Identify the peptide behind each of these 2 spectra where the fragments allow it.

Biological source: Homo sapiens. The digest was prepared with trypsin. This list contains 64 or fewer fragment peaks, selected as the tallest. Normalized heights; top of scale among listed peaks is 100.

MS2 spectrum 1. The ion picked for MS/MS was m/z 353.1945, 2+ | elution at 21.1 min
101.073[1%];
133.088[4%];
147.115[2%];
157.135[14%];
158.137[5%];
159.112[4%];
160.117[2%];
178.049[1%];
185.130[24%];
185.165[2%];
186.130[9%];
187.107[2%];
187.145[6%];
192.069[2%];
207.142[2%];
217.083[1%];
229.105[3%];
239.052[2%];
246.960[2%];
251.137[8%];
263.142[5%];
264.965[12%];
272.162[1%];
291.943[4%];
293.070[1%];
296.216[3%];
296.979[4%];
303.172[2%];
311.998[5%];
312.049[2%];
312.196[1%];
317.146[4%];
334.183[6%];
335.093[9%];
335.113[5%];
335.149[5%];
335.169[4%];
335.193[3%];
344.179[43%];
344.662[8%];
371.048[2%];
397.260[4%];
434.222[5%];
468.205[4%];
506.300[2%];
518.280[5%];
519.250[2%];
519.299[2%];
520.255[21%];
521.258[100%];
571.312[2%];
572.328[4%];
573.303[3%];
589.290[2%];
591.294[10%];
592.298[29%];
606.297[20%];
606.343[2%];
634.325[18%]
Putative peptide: ALSTGEK
ID confidence: tentative, 55%
Competing matches: LASASEK - doubtful, 5%
Peak identities (first sequence): 147.12 -> y1, 434.22 -> y4, 521.26 -> y5, 185.13 -> b2, 272.16 -> b3, 157.14 -> a2

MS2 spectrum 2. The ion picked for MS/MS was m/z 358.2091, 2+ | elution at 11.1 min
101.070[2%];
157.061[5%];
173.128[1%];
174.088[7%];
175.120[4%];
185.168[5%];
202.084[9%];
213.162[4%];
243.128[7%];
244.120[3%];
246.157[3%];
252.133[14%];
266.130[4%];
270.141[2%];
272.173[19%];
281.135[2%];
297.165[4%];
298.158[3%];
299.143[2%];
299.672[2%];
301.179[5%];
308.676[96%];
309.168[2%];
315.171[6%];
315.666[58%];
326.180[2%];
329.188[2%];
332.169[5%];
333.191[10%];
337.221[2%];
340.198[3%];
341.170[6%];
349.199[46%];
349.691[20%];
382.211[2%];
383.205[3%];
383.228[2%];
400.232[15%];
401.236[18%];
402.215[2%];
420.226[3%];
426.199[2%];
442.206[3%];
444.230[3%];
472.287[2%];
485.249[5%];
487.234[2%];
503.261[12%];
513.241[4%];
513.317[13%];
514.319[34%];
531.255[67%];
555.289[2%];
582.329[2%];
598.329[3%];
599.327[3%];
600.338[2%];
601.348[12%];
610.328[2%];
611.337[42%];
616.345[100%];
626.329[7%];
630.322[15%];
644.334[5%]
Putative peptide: VPVSTGR
ID confidence: leaning, 75%
Competing matches: none close
Peak identities: 175.12 -> y1, 333.19 -> y3, 420.23 -> y4, 616.35 -> y6, 308.68 -> y6(2+), 383.23 -> b4, 402.22 -> y4-H2O, 598.33 -> y6-H2O, 599.33 -> y6-NH3, 299.67 -> y6-H2O(2+)